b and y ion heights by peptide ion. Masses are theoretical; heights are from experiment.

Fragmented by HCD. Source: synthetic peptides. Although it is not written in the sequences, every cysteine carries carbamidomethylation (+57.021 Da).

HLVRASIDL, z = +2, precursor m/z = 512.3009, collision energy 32
132.102  232 y1
247.129  174 y2
251.150  456 b2
332.698  198 b6(2+)
350.219  44 b3
389.240  119 b7(2+)
446.754  654 b8(2+)
506.320  17 b4
577.357  20 b5
664.389  126 b6
674.383  98 y6
773.452  999 y7
777.473  137 b7
886.536  774 y8
892.500  243 b8

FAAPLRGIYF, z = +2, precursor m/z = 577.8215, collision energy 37
166.086  298 y1
219.113  771 b2
290.150  58 b3
329.150  129 y2
433.250  66 y7(2+)
655.356  68 y5
713.409  66 b7
768.440  103 y6
826.493  108 b8
865.493  999 y7
936.530  592 y8
989.557  45 b9
1007.567  286 y9

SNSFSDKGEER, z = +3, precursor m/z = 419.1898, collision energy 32
175.119  524 y1
202.082  323 b2
304.162  408 y2
309.664  347 y5(2+)
367.177  126 y6(2+)
410.693  829 y7(2+)
484.228  281 y8(2+)
490.226  999 y4
527.744  520 y9(2+)
618.321  546 y5
733.348  282 y6
820.380  662 y7

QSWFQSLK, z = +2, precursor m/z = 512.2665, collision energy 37
147.113  768 y1
216.098  204 b2
260.197  304 y2
311.682  24 y5(2+)
347.229  805 y3
402.177  47 b3
404.721  9 y6(2+)
475.287  463 y4
549.246  81 b4
622.356  999 y5
677.304  5 b5
808.435  268 y6
895.467  141 y7

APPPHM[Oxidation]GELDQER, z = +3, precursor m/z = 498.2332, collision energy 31
169.097  315 b2
175.119  69 y1
250.634  82 b5(2+)
266.150  29 b3
304.162  15 y2
324.152  26 b6(2+)
363.203  36 b4
417.184  16 b8(2+)
432.220  103 y3
497.219  26 y8(2+)
500.262  41 b5
547.247  84 y4
565.748  172 y9(2+)
614.275  139 y10(2+)
660.331  115 y5
662.801  999 y11(2+)
846.395  108 y7
993.431  26 y8
1227.542  27 y10

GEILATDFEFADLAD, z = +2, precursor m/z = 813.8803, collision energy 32
134.045  218 y1
187.071  383 b2
205.082  552 y2
300.155  999 b3
413.239  196 b4
484.277  167 b5
585.324  130 b6
700.351  59 b7
976.462  124 b9
1123.531  99 b10
1194.568  48 b11
1309.595  103 b12

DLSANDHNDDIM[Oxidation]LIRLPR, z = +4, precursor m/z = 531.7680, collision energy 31
175.119  35 y1
229.118  155 b2
271.182  6 y4(2+)
272.172  10 y2
316.150  22 b3
385.256  8 y3
457.784  10 y7(2+)
503.605  122 y12(3+)
514.326  110 y8(2+)
541.947  51 y13(3+)
571.839  39 y9(2+)
579.962  155 y14(3+)
603.641  227 y15(3+)
629.353  59 y10(2+)
632.651  999 y16(3+)
686.374  149 y11(2+)
754.904  94 y12(2+)
812.417  41 y13(2+)
869.439  31 y14(2+)

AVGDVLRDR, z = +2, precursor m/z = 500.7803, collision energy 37
171.113  309 b2
175.119  636 y1
228.134  49 b3
280.169  53 y4(2+)
290.146  92 y2
329.703  999 y5(2+)
343.161  103 b4
387.217  73 y6(2+)
415.728  197 y7(2+)
442.230  24 b5
446.247  11 y3
465.262  251 y8(2+)
559.331  41 y4
658.399  50 y5
711.415  51 b7
773.426  21 y6
826.442  267 b8
830.448  129 y7
929.516  11 y8

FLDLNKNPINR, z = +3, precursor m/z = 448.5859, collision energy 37
175.119  151 y1
250.153  72 y4(2+)
261.160  65 b2
289.162  140 y2
307.174  8 y5(2+)
366.208  7 b6(2+)
371.222  34 y6(2+)
376.187  65 b3
402.246  113 y3
428.243  33 y7(2+)
484.785  16 y8(2+)
489.271  5 b4
499.299  999 y4
542.299  27 y9(2+)
598.841  10 y10(2+)
603.314  4 b5
613.342  384 y5
731.409  2 b6
741.437  126 y6
845.452  8 b7
855.480  102 y7
968.564  14 y8
1083.591  6 y9

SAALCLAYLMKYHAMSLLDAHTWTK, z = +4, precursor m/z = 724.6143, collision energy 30
147.113  284 y1
159.076  839 b2
230.114  999 b3
343.198  147 b4
372.195  178 y6(2+)
434.240  90 y3
503.228  111 b5
504.254  85 y13(3+)
535.287  239 y4
586.309  94 y10(2+)
616.312  135 b6
651.829  79 y11(2+)
672.346  114 y5
687.348  141 y12(2+)
687.349  141 b7
718.358  203 b19(3+)
737.036  261 y18(3+)
743.383  209 y6
760.715  202 y19(3+)
798.410  345 y20(3+)
851.753  514 y21(3+)
858.410  235 y7
889.448  246 y22(3+)
901.456  106 y15(2+)
913.127  358 y23(3+)
966.977  144 y16(2+)
971.495  182 y8
1023.519  235 y17(2+)
1105.050  224 y18(2+)
1171.611  155 y10
1197.111  126 y20(2+)
1302.651  174 y11
1373.688  130 y12

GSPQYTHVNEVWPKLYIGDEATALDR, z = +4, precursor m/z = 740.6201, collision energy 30
145.061  125 b2
175.119  416 y1
288.161  100 y5(2+)
290.146  110 y2
403.230  388 y3
474.267  658 y4
557.252  29 b10(2+)
575.315  999 y5
646.352  529 y6
732.888  58 y13(2+)
772.043  123 b20(3+)
775.394  223 y7
781.415  311 y14(2+)
795.722  39 b21(3+)
874.454  155 y15(2+)
890.421  225 y8
939.140  162 y24(3+)
947.443  594 y9
988.510  160 y17(2+)
1007.015  54 b17(2+)
1045.531  123 y18(2+)
1060.527  235 y10
1093.039  109 b19(2+)
1113.496  50 b10
1157.561  93 b20(2+)
1212.564  59 b11
1223.590  170 y11
1398.644  112 b12